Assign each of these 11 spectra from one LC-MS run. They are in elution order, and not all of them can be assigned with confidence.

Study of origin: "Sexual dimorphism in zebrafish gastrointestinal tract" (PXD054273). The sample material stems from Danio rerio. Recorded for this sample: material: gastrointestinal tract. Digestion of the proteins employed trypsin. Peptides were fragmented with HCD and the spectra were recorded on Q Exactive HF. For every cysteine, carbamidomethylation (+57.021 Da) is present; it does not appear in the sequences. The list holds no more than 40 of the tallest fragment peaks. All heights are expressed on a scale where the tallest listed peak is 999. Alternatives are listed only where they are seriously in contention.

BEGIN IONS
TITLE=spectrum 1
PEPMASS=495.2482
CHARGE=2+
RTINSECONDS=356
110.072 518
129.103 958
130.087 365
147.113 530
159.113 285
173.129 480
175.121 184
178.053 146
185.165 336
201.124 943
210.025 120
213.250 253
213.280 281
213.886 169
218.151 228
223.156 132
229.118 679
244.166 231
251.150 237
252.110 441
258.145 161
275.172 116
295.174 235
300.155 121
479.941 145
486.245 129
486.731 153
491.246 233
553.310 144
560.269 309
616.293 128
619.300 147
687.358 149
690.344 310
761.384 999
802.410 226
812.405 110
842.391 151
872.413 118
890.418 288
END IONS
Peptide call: VEAAQSEQK, almost certain
Matched intensity: 53% | Cleavages seen: 7 of 8 | Precursor neutral mass: 988.482 Da
Peak identities:
y1-H2O+	129.103
y1-NH3+	130.087
y1+	147.113
a2+	201.124
b2+	229.118
y2-NH3+	258.145
y2+	275.172
b3+	300.155
prec-H2O++	486.245
prec-NH3++	486.731
y4+	491.246
y5+	619.300
y6+	690.344
y7+	761.384
y8-H2O+	872.413
y8+	890.418

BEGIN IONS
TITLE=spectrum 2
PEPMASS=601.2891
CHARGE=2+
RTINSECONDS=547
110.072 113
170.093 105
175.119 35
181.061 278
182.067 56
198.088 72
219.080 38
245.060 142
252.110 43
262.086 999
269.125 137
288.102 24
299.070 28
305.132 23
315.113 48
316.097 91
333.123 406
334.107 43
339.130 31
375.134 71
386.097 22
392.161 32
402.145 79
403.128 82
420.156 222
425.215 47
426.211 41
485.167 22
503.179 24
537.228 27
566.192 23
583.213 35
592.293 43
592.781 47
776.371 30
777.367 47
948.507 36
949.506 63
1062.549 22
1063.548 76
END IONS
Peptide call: RGPDVHDYSR, highly likely
Matched intensity: 9% | Cleavages seen: 3 of 9 | Precursor neutral mass: 1200.564 Da
Peak identities:
H immonium	110.072
y1+	175.119
y3+	425.215
b4+	426.211
prec-NH3++	592.781
y6+	776.371
b7+	777.367

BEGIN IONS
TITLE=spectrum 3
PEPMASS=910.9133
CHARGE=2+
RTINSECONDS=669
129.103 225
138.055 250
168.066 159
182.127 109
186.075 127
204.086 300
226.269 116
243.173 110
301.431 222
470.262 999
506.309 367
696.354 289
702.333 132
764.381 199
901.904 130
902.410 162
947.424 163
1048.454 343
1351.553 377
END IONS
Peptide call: KAGGACEVTSETCPPEK, about even
Precursor neutral mass: 1819.812 Da
Peak identities:
y1-H2O+	129.103
b2-H2O+	182.127
y4+	470.262
prec-H2O++	901.904
prec-NH3++	902.410
y8+	947.424
y9+	1048.454
b13+	1351.553

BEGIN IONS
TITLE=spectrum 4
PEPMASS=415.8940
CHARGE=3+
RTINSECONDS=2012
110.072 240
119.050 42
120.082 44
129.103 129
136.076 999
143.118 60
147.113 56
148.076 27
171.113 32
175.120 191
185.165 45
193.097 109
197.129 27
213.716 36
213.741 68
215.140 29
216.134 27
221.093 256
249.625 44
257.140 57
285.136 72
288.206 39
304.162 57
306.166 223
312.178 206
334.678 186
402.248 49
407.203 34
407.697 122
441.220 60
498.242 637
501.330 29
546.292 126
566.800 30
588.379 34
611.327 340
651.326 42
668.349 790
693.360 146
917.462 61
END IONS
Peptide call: ISKEELEELR, highly likely
Matched intensity: 8% | Cleavages seen: 5 of 9 | Precursor neutral mass: 1244.660 Da
Peak identities:
y1+	175.120
y2+	288.206
y4+	546.292
y9++	566.800
y7+	917.462

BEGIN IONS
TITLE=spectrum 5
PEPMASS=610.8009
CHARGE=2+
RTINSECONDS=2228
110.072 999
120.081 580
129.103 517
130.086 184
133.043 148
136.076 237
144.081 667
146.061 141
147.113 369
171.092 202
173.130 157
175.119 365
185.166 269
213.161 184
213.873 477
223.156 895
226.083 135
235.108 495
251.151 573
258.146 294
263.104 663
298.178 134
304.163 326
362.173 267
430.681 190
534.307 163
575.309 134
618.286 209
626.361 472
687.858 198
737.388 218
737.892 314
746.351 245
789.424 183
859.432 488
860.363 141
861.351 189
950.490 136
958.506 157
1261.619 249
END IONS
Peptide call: DFVLQQADER, almost certain
Matched intensity: 29% | Cleavages seen: 6 of 9 | Precursor neutral mass: 1219.587 Da
Peak identities:
F immonium	120.081
y1+	175.119
a2+	235.108
b2+	263.104
y2+	304.163
b3+	362.173
y5+	618.286
y6+	746.351
y7+	859.432
y8+	958.506

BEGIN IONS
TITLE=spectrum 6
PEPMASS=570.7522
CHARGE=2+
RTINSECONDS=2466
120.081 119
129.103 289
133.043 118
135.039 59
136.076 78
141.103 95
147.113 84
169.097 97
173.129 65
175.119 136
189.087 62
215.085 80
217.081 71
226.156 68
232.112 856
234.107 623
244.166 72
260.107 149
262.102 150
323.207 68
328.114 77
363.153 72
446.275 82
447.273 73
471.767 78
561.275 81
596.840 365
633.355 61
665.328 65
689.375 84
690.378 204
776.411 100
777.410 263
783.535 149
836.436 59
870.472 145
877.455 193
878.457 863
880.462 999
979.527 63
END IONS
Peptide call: TDQMDFIDR, highly likely
Matched intensity: 7% | Cleavages seen: 3 of 8 | Precursor neutral mass: 1139.490 Da
Peak identities:
F immonium	120.081
y1+	175.119
a2+	189.087
b2+	217.081
b3-NH3+	328.114
y5+	665.328

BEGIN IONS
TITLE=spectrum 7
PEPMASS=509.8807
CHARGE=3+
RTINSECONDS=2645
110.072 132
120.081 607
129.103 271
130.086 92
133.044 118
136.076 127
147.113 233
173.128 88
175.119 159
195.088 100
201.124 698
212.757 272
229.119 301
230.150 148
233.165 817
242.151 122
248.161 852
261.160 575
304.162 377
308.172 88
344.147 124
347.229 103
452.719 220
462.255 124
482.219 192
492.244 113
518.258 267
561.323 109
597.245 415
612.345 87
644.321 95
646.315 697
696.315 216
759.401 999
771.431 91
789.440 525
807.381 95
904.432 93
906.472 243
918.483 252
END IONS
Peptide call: GHIFCGCVDCFR, almost certain
Matched intensity: 18% | Cleavages seen: 6 of 11 | Precursor neutral mass: 1526.620 Da
Peak identities:
H immonium	110.072
F immonium	120.081
C(cam) immonium	133.044
y1+	175.119
b2+	195.088
b3+	308.172
y3+	482.219
y4+	597.245
y5+	696.315
Probably co-isolated: LFIQVDER (2+, m/z 510.28): b2+ 261.160, y2+ 304.162, y4+ 518.258, y5+ 646.315, y6+ 759.401, y7+ 906.472

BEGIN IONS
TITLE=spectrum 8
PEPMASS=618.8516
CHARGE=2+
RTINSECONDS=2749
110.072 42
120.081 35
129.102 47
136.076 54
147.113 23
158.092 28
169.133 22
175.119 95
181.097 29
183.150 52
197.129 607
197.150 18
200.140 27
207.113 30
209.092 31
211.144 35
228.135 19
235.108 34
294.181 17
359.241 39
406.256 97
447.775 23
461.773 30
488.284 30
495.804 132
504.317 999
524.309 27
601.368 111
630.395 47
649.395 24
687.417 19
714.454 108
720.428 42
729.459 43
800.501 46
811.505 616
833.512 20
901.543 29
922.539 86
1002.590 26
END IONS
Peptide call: YATTAVTAAVLR, highly likely
Matched intensity: 11% | Cleavages seen: 6 of 11 | Precursor neutral mass: 1235.689 Da
Peak identities:
Y immonium	136.076
y1-NH3+	158.092
y1+	175.119
a2+	207.113
b2+	235.108
y6+	630.395
y7+	729.459
y8+	800.501
y9+	901.543
y10+	1002.590

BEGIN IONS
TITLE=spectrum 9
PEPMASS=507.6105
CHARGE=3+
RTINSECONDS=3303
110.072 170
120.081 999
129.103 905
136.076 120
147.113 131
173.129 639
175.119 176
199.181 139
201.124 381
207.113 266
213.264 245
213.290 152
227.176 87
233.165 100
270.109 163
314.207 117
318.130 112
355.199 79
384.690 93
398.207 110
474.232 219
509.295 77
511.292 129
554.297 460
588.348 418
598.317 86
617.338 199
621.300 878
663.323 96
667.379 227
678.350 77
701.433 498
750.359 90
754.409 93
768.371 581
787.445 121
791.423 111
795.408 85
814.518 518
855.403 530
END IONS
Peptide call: SSISELILQHTHR, highly likely
Matched intensity: 10% | Cleavages seen: 6 of 12 | Precursor neutral mass: 1519.810 Da
Peak identities:
H immonium	110.072
y1+	175.119
y3++	207.113
y8++	509.295
y10++	617.338
y5+	678.350
y6+	791.423

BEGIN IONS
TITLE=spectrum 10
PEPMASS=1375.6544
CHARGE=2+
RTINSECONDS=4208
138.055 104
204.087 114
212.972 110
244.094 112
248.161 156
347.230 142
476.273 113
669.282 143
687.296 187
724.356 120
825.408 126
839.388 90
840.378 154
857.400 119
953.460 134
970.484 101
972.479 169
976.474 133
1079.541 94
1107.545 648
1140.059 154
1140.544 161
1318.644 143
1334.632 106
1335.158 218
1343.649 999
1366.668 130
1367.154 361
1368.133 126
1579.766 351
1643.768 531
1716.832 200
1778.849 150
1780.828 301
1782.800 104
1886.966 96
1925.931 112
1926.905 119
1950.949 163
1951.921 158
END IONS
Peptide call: DQLDNTIGIHPTCAEIFTTM(ox)EVTK, almost certain
Matched intensity: 61% | Cleavages seen: 13 of 23 | Precursor neutral mass: 2749.294 Da
Peak identities:
b2+	244.094
y2+	248.161
y3+	347.230
y4+	476.273
b6-H2O+	669.282
b6+	687.296
y6+	724.356
y7+	825.408
b8-H2O+	839.388
b8-NH3+	840.378
b8+	857.400
b9-NH3+	953.460
b9+	970.484
y8+	972.479
b10+	1107.545
y20++	1140.059
prec-NH3++	1367.154
y14-CH4SO+	1579.766
y14+	1643.768
y15-CH4SO+	1716.832
b16+	1778.849
y15+	1780.828
y17+	1950.949

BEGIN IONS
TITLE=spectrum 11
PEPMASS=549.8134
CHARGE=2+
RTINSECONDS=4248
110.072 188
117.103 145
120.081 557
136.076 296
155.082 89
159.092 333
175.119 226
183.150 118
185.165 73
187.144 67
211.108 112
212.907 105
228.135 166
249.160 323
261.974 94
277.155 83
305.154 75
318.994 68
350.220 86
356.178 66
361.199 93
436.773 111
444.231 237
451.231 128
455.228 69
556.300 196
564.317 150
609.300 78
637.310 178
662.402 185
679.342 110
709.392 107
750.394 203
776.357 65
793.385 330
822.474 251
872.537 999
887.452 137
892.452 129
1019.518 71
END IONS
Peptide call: YILSLFSQK, highly likely
Matched intensity: 23% | Cleavages seen: 2 of 8 | Precursor neutral mass: 1097.612 Da
Peak identities:
F immonium	120.081
Y immonium	136.076
a2+	249.160
b2+	277.155
y6+	709.392
y7+	822.474